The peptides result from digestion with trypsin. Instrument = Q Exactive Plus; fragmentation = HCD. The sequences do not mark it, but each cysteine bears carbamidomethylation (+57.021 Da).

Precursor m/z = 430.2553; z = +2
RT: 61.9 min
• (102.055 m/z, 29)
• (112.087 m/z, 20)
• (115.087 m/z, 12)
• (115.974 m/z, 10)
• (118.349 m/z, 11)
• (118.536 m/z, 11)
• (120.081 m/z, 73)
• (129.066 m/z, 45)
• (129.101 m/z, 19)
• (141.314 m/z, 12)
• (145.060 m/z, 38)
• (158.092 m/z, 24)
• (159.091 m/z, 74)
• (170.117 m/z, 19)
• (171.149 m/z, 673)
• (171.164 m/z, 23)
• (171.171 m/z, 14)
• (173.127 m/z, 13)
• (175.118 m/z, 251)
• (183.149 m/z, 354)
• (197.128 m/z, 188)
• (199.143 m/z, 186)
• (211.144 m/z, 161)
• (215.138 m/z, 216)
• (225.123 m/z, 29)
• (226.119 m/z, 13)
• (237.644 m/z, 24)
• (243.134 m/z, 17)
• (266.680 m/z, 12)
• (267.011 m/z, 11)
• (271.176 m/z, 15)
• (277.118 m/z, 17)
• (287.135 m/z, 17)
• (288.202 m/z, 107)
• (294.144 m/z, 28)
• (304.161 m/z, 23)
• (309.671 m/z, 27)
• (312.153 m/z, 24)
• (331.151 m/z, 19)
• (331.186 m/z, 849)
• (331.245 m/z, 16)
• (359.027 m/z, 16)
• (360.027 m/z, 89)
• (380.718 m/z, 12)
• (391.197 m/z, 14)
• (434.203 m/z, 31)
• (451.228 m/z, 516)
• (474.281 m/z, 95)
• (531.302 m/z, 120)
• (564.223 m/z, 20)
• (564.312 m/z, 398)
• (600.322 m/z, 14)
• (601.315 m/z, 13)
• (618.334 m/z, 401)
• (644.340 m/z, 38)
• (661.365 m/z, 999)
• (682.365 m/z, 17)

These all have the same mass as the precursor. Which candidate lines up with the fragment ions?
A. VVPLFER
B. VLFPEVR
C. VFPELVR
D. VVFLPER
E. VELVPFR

Answer: A
The b and y ion matches total 8 for A, 2 for B, 2 for C, 6 for D and 2 for E.

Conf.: 99%
Marked peaks:
imm. E	102.055
imm. R-NH3	112.087
imm. F	120.081
y1-NH3	158.092
a2	171.149
y1	175.118
internal-PL-CO	183.149
internal-VP	197.128
b2	199.143
internal-PL	211.144
internal-FE	277.118
y2-NH3	287.135
y2	304.161
y5^2	331.186
y6^2	380.718
y3-NH3	434.203
y3	451.228
y4	564.312
y5-NH3	644.340
y5	661.365